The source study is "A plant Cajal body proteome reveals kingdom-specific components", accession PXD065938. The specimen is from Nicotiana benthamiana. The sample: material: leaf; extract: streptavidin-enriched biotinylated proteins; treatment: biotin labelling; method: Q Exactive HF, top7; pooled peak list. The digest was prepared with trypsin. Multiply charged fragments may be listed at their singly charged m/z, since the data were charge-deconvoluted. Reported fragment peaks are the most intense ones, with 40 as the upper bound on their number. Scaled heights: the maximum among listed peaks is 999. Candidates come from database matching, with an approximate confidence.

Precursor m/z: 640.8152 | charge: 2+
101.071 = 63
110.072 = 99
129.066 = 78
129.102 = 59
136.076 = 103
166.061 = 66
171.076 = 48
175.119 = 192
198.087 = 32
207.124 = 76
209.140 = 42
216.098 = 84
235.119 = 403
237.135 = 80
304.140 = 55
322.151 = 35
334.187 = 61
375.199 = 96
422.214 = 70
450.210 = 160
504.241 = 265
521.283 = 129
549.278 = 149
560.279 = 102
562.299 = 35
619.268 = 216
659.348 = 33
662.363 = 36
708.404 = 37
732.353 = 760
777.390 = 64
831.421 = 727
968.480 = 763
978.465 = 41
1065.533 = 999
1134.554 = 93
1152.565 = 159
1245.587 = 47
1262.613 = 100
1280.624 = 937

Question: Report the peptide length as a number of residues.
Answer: 12 residues.

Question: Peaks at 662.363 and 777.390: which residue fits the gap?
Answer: The observed gap, 115.027, agrees with the residue mass of aspartate (D), 115.027.

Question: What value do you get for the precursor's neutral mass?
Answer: (m/z − 1.00728) × 2 = 1279.616 Da.

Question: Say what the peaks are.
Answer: 101.071 = a2, 110.072 = H immonium, 129.066 = b2, 175.119 = y1, 198.087 = b3-H2O, 207.124 = int PH-CO, 209.140 = int HV-CO, 216.098 = b3, 235.119 = int PH, 237.135 = int HV, 304.140 = int SPH-H2O, 322.151 = int SPH, 334.187 = int PHV, 375.199 = y3, 422.214 = a5, 450.210 = b5, 504.241 = y4, 521.283 = a6, 549.278 = b6, 562.299 = int PHVLD, 619.268 = y5, 662.363 = b7, 732.353 = y6, 777.390 = b8, 831.421 = y7, 968.480 = y8, 1065.533 = y9, 1134.554 = y10-H2O, 1152.565 = y10, 1280.624 = precursor

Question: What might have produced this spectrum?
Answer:
- GASPHVLDEAER (99%)

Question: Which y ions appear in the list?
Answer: y1, y3, y4, y5, y6, y7, y8, y9 and y10.